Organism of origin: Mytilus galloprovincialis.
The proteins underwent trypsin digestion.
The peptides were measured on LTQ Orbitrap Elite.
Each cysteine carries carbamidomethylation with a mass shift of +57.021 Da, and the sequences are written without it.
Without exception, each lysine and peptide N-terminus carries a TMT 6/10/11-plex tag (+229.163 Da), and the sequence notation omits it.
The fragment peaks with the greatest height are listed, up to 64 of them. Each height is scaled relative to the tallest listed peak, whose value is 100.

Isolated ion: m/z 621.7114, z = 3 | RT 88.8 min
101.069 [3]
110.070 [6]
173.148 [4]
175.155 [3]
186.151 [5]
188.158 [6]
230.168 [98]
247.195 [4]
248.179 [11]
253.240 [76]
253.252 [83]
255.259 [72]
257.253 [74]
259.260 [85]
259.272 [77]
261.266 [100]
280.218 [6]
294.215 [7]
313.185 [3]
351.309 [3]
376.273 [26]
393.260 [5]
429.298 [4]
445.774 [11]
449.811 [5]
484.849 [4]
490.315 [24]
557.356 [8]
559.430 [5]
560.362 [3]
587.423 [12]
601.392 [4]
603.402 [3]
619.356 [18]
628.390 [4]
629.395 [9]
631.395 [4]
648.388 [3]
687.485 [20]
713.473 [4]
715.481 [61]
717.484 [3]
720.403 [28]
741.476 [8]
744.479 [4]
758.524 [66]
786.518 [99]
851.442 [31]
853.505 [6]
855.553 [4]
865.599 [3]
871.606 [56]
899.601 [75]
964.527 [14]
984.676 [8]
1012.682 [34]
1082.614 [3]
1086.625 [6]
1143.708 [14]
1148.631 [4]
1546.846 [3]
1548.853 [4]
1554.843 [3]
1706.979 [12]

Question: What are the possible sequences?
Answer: KQAIIMTENK, probability 99%

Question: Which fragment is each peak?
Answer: 786.518 -> b3, 230.168 -> tag ion, 899.601 -> b4, 758.524 -> a3, 715.481 -> b2, 871.606 -> a4, 1012.682 -> b5, 851.442 -> y5, 720.403 -> y4, 376.273 -> y1, 490.315 -> y2, 687.485 -> a2, 619.356 -> y3, 964.527 -> y6, 587.423 -> b1, 294.215 -> b1²⁺, 559.430 -> a1, 101.069 -> Imm-Q, 313.185 -> int QAI

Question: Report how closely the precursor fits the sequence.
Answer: The calculated m/z comes out at 621.7162, for an error of -7.7 ppm.